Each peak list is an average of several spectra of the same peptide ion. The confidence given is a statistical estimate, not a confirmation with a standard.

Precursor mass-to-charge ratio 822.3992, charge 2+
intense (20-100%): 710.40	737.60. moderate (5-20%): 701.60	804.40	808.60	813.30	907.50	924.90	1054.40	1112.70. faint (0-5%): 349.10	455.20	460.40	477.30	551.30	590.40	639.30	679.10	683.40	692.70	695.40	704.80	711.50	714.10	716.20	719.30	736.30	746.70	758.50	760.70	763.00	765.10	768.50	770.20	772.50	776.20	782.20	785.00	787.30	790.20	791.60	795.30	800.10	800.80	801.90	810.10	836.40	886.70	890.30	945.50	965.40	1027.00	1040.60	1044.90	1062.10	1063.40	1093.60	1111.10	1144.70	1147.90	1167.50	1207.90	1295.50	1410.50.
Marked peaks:
* 349.10 = y3 +DSK
* 477.30 = y4 +Q
* 590.40 = y5 +L
* 737.60 = y6 +F
* 836.40 = y7 +V
* 965.40 = y8 +E
* 1093.60 = y9 +Q
* 710.40 = y12^2 +PDN
* 679.10 = b6
* 907.50 = b8 +EV
* 1054.40 = b9 +F
* 1167.50 = b10 +L
* 701.60 = y12-H2O^2
* 790.20 = b7-H2O
* 813.30 = precursor-H2O^2
Proposed peptides:
- Q[-17.0265]IPDNQEVFLQDSK	almost certain, 99%
Molecular formula: C72H110N18O26
Calculated mass: 1642.7839 Da
Intensity explained: 60%
Cleavages seen: 8 of 13

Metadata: The material is from Schizosaccharomyces pombe. Acquired with CID fragmentation. Fragments were measured at unit resolution, so match them within 0.5 m/z.